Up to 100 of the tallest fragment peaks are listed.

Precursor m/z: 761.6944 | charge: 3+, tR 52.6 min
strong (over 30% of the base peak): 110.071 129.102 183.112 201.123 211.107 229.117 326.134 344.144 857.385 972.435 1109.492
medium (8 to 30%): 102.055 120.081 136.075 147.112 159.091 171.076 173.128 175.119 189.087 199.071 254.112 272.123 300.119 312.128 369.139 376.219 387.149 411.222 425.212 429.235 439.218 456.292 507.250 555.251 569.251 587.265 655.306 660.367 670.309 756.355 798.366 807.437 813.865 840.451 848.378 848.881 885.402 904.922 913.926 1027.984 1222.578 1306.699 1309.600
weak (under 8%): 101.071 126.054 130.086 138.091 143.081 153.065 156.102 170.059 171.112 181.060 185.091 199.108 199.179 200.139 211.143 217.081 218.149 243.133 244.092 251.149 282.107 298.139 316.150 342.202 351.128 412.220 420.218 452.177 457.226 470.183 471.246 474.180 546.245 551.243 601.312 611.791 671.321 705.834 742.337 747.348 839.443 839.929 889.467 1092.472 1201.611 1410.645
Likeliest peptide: EVDLLSDTTSLHSSQYSGTSR
Probability: 0.99
Other possibilities: none found
Chemical formula: C94H151N27O39
Monoisotopic mass: 2282.0662 Da
Error: -2.1 ppm
Share of listed intensity explained: 62%
Bonds covered: 17 of 20
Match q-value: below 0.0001
Neutral mass: 2282.061 Da
Fragment ions:
y1 +R	175.119
y4 +GTS	420.218
y5 +S	507.250
y6 +Y	670.309
y7 +Q	798.366
y8 +S	885.402
y9 +S	972.435
y10 +H	1109.492
y10 2+	555.251
y11 +L	1222.578
y11 2+	611.791
y12 +S	1309.600
y12 2+	655.306
y13 +T	1410.645
y13 2+	705.834
y14 2+ +T	756.355
y15 2+ +D	813.865
y16 2+ +S	857.385
y17 2+ +L	913.926
y19 2+ +DL	1027.984
b2 +EV	229.117
b3 +D	344.144
b4 +L	457.226
y10-NH3	1092.472
y10-H2O 2+	546.245
y14-H2O 2+	747.348
y16-H2O 2+	848.378
y17-H2O 2+	904.922
b2-H2O	211.107
b3-H2O	326.134
b4-H2O	439.218
a1	102.055
a2	201.123
a3	316.150
a4	429.235
int. TS-H2O	171.076
int. TS	189.087
int. DT-H2O	199.071
int. DT	217.081
int. LH	251.149
int. HSS	312.128
int. DLL	342.202
int. SLHS	425.212
imm(Q)	101.071
imm(H)	110.071
imm(Y)	136.075
y16-H2O 2+ isotope	848.881

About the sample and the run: In terms of species, the sample is from Drosophila melanogaster. Proteolysis: trypsin. The fragmentation method was HCD, and the measurements were made on Q Exactive.